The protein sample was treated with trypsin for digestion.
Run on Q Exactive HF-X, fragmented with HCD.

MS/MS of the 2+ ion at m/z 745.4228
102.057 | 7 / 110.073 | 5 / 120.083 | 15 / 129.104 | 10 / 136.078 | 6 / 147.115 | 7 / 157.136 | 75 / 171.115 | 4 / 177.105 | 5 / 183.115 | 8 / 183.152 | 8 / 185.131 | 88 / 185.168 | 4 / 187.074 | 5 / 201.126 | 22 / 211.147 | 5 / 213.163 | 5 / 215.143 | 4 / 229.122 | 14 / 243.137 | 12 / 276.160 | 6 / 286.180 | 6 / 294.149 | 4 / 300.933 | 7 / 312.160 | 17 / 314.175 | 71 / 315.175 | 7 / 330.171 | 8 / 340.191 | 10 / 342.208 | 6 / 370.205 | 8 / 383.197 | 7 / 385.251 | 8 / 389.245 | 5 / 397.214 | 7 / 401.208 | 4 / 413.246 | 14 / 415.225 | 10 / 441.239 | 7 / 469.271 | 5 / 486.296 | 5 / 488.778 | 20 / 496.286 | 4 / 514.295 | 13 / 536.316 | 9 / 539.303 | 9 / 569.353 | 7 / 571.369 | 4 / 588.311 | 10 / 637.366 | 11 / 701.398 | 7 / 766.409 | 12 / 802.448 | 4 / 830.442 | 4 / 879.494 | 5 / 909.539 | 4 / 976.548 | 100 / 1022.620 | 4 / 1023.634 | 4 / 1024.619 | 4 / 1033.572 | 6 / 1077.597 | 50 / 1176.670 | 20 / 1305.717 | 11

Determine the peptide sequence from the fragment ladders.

For the precursor at m/z 745.4228 in charge state 2+, the neutral mass is 1488.831 Da.

y ions read from the C-terminal end; the starting point is water plus a proton (19.018):
y1 147.115: +128.097 = K
y2 276.160: +129.045 = E
y3 389.245: +113.085 = L/I
y4 536.316: +147.071 = F
y5 637.366: +101.050 = T
y6 766.409: +129.043 = E
y7 879.494: +113.085 = L/I
y8 976.548: +97.054 = P
y9 1077.597: +101.049 = T
y10 1176.670: +99.073 = V
y11 1305.717: +129.047 = E
Difference between MH+ and the last y ion: 184.12 = a gap that could be A + L/I

b series (read from the N-terminus; start 1.007, a proton):
b2 185.131: +184.124 = a gap that could be A + L/I
b3 314.175: +129.044 = E
b4 413.246: +99.071 = V
b5 514.295: +101.049 = T

Putting the steps together: <184.124>EVTPLETFLEK. This is not a full sequence. Leu and Ile weigh the same, so both are written L.

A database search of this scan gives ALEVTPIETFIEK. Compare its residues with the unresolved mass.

AL accounts for the 184.124 gap (calc. 184.121).
Calculated mass 1488.808 Da; observed 1488.831 Da.

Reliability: confident, 99%
Peak assignments: 147.115 [y1] | 276.160 [y2] | 389.245 [y3] | 536.316 [y4] | 637.366 [y5] | 766.409 [y6] | 879.494 [y7] | 976.548 [y8] | 488.778 [y8²⁺] | 1077.597 [y9] | 539.303 [y9²⁺] | 1176.670 [y10] | 1305.717 [y11] | 185.131 [b2] | 314.175 [b3] | 413.246 [b4] | 514.295 [b5] | 129.104 [y1-H2O] | 496.286 [b5-H2O] | 157.136 [a2] | 286.180 [a3] | 385.251 [a4] | 486.296 [a5] | 183.115 [int. VT-H2O] | 183.152 [int. PI-CO] | 201.126 [int. VT] | 211.147 [int. PI] | 215.143 [int. LE-CO] | 229.122 [int. EV] | 243.137 [int. LE] | 312.160 [int. EVT-H2O] | 330.171 [int. EVT] | 340.191 [int. PIE] | 342.208 [int. LEV] | 441.239 [int. TPIE] | 588.311 [int. PIETF] | 701.398 [int. PIETFI] | 102.057 [E immonium] | 120.083 [F immonium]